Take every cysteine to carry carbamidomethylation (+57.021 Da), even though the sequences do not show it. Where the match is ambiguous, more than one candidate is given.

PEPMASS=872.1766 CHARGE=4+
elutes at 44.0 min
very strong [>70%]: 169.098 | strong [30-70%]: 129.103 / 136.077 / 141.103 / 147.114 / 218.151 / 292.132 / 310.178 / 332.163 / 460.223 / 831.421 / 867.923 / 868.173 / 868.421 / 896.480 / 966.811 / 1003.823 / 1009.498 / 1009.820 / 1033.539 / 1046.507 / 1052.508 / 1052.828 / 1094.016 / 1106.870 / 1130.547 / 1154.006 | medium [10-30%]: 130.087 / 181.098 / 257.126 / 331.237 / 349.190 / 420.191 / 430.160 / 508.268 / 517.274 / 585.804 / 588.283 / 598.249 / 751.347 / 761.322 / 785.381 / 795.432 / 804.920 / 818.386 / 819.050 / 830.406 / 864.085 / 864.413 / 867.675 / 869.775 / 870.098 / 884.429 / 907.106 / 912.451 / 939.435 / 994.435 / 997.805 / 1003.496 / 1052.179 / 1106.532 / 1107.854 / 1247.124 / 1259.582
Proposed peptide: PAYQQYQDAANNLREDYKFHHTFSTEIAK
Conf.: 0.99
Modified residues: none; Molecular formula: C156H225N43O49; Error: +9.6 ppm; Cleavages seen: 14 of 28; Species: Homo sapiens; Stretches of unproven order: P1-A2, Q7-D8, A9-D16, Y17-F19, F23-E26
Assigned peaks: y1-H2O = 129.103; y1-NH3 = 130.087; Y immonium = 136.077; a2 = 141.103; y1 = 147.114; b2 = 169.098; y2 = 218.151; internal QQ = 257.126; internal YQ = 292.132; y3 = 331.237; b3 = 332.163; internal YQQ = 420.191; b4 = 460.223; y9-H2O(2+) = 508.268; y9(2+) = 517.274; y10(2+) = 585.804; b5 = 588.283; b6 = 751.347; y7 = 795.432; y13(2+) = 804.920; b20(3+) = 818.386; y21(3+) = 831.421; precursor-H2O(4+) = 867.675; precursor-NH3(4+) = 867.923; precursor-NH3(4+) M+1 = 868.173; precursor-NH3(4+) M+2 = 868.421; y8 = 896.480; y23(3+) = 912.451; b16(2+) = 939.435; y24(3+) = 966.811; b8 = 994.435; y25(3+) = 1009.498; y9 = 1033.539; y26(3+) = 1052.179; y26(3+) M+1 = 1052.508; y27(3+) = 1106.532; y27(3+) M+1 = 1106.870

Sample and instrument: The origin of the sample is Homo sapiens. Fragmentation by HCD.